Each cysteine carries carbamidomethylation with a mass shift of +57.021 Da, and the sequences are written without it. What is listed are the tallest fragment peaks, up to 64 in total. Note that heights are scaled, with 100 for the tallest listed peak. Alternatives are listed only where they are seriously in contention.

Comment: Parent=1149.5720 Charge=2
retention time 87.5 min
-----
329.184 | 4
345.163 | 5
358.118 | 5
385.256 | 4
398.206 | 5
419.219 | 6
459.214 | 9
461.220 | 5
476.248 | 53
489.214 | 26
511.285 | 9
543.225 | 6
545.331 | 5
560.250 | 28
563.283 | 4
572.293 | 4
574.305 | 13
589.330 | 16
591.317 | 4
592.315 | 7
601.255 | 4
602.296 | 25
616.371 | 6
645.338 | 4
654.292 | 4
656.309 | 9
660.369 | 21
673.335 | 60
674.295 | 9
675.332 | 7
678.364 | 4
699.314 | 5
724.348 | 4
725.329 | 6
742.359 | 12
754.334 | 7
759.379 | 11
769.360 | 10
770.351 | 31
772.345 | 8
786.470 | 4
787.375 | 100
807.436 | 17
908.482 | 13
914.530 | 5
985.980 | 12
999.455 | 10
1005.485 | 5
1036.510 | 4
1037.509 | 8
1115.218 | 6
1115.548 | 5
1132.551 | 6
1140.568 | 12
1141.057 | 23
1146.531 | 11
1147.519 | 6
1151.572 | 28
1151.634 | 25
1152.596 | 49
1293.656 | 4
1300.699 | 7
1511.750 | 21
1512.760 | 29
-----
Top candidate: INTCLANPDFPFTFAIGGQSK
Confidence: weak, 50%
Also possible: INTCIANPDFPFTFAIGGQSK, weak, 50%
These differ only by I and L, which have the same mass.
Fragment assignments, assuming the first: 476.25 y(5), 589.33 y(6), 660.37 y(7), 807.44 y(8), 908.48 y(9), 1152.60 y(11), 1511.75 y(14), 329.18 b(3), 489.21 b(4), 602.30 b(5), 673.34 b(6), 787.38 b(7), 999.46 b(9), 1146.53 b(10), 459.21 y(5)-NH3, 656.31 b(6)-NH3, 769.36 b(7)-H2O, 770.35 b(7)-NH3, 461.22 a(4), 574.31 a(5), 645.34 a(6), 759.38 a(7), 1140.57 precursor-H2O^2+, 1141.06 precursor-NH3^2+, 1512.76 y(14) 13C

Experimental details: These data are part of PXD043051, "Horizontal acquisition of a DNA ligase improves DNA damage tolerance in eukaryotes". The sample analysed here came from Adineta vaga. Conditions of this sample: material: whole animal soluble protein extract. The protease here was trypsin. Instrument of acquisition: timsTOF Pro.